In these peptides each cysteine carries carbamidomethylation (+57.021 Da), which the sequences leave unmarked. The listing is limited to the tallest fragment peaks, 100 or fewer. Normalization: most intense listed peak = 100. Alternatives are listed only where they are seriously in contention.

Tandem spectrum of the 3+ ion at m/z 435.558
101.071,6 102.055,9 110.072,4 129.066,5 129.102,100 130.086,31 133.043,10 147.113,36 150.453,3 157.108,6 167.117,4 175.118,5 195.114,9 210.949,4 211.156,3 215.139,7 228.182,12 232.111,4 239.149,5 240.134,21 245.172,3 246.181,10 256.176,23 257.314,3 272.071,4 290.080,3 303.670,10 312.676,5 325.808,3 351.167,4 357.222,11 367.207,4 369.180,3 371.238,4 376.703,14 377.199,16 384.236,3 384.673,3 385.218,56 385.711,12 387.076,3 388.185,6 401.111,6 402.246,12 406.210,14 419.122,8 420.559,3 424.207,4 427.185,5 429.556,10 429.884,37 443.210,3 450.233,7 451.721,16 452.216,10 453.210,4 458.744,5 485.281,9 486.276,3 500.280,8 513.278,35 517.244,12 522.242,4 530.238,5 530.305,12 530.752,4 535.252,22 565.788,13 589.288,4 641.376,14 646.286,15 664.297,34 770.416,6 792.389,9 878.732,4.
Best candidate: RVEQKEECVK
Estimated confidence: 99%
Mods: only the fixed ones
Cleavages seen: 8 of 9
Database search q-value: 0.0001
Organism: Mus musculus
Stretches of unproven order: R1-V2
Identified fragments:
101.071	Imm-Q
102.055	Imm-E
129.102	y1-H2O
130.086	y1-NH3
133.043	Imm-C(cam)
147.113	y1
228.182	a2
239.149	b2-NH3
246.181	y2
256.176	b2
272.071	internal EC-H2O
290.080	internal EC
312.676	b5-NH3++
357.222	a3
367.207	b3-H2O
376.703	b6-H2O++
377.199	b6-NH3++
385.218	b3
385.711	b6++
388.185	y6-NH3++
401.111	internal EEC-H2O
406.210	y3
419.122	internal EEC
429.556	prec-H2O+++
429.884	prec-NH3+++
450.233	b7++
451.721	y7-H2O++
452.216	y7-NH3++
485.281	a4
513.278	b4
517.244	y4-H2O
535.252	y4
565.788	y9-H2O++
641.376	b5
646.286	y5-H2O
664.297	y5
770.416	b6
792.389	y6

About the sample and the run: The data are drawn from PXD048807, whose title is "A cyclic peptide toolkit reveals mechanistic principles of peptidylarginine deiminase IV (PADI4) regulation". Sample source (organism): Mus musculus. Digestion was done with trypsin. Acquired on Q Exactive with HCD.